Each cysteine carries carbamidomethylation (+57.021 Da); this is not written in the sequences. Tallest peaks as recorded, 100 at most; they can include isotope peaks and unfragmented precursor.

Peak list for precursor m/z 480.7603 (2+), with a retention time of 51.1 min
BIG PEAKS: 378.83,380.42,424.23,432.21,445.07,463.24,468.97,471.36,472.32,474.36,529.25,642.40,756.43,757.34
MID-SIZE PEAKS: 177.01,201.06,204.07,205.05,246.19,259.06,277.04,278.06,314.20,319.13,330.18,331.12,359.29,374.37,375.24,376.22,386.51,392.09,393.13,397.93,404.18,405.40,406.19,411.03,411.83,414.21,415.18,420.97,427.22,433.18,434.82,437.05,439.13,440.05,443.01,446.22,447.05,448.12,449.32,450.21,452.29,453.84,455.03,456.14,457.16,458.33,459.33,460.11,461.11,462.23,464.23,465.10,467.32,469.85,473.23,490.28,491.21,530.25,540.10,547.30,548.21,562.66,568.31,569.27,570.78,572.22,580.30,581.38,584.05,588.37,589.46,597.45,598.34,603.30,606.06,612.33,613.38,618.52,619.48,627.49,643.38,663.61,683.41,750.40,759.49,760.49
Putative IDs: {"GFNLDPIGK": "98%"}
Modified residues: none | Precursor mass error: -1.6 ppm | Matched intensity: 19% | Backbone bonds with an ion: 5 of 8 | Stretches of unproven order: G1-F2, P6-I7, G8-K9
Identified fragments:
- 177.01: a2
- 204.07: y2
- 205.05: b2
- 319.13: b3
- 378.83: y7 2+
- 414.21: y4 or b4-H2O
- 432.21: b4
- 433.18: b4 isotope
- 529.25: y5
- 547.30: b5
- 548.21: b5 isotope
- 642.40: y6
- 643.38: y6 isotope
- 756.43: y7

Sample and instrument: The enzyme used for digestion was trypsin. The data were collected using CID fragmentation. Fragment masses are of low resolution, good to about 0.5 m/z.